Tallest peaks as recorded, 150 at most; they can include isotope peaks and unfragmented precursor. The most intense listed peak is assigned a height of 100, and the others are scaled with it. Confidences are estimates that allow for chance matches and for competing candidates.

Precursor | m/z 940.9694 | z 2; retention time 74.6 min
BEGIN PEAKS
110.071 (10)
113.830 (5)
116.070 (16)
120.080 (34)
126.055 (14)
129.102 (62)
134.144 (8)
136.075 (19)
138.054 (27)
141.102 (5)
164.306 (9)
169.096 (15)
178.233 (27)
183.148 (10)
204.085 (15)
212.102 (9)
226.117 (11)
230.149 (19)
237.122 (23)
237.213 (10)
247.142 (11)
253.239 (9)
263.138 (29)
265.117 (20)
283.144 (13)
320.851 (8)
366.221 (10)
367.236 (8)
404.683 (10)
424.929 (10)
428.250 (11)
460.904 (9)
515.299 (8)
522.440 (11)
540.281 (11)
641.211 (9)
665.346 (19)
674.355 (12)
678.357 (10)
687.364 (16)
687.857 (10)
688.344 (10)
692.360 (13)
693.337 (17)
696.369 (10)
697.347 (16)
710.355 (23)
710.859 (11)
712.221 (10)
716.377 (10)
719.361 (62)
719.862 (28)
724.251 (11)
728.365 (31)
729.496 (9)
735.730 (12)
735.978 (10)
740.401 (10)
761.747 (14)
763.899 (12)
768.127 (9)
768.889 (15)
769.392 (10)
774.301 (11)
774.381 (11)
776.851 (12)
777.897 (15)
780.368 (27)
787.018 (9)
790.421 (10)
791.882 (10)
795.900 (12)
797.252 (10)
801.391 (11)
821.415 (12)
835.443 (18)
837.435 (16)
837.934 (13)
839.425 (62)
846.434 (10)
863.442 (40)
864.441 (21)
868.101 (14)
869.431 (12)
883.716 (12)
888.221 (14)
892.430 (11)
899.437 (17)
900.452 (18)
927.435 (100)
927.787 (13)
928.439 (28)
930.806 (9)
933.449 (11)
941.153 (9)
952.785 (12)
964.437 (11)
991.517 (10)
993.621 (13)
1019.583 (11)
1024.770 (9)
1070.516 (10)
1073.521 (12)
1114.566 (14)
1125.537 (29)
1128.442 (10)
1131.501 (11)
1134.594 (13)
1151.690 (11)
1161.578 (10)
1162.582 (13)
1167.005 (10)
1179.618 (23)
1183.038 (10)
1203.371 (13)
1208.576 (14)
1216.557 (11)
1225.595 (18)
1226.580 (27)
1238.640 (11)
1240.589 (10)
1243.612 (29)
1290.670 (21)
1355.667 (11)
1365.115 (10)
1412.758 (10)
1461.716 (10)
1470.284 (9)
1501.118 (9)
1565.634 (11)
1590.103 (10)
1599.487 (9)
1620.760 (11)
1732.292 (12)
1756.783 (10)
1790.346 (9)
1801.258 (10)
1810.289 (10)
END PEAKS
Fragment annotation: 116.070 y1 +P, 263.138 y2 +F, 693.337 b5, 780.368 b6 +S, 927.435 b7 +F, 1125.537 b9 +PT, 1226.580 b10 +T, 728.365 b12^2 +KT, 839.425 y7-18, 863.442 b7-64, 1162.582 b10-64, 1208.576 b10-18, 1290.670 b11-64, 719.361 b12-18^2, 801.391 b13-17^2, 899.437 a7, 428.250 PTTK internal, 540.281 KTYF internal, 692.360 PTTKTY internal, 120.080 immonium F, 136.075 immonium Y, 719.862 b12-18^2 13C, 864.441 b7-64 13C, 928.439 b7 13C
Candidates: {"ERM[Oxidation]FLSFPTTKTYFP": "confident, 98%"}
Formula: C89H129N19O24S
Mass error: +3.4 ppm
Intensity explained: 32%
Bond coverage: 8 of 14
Measured neutral mass: 1879.924 Da

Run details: Species: Homo sapiens. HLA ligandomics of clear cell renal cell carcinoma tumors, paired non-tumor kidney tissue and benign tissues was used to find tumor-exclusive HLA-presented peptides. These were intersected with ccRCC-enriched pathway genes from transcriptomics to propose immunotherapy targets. The sample: material: tumor tissue; clinical group: clear cell renal cell carcinoma; extract: HLA class II peptides (Tü39 and L243 immunoprecipitation). The samples were not digested with a protease. Spectra were acquired by HCD fragmentation; the instrument was LTQ Orbitrap.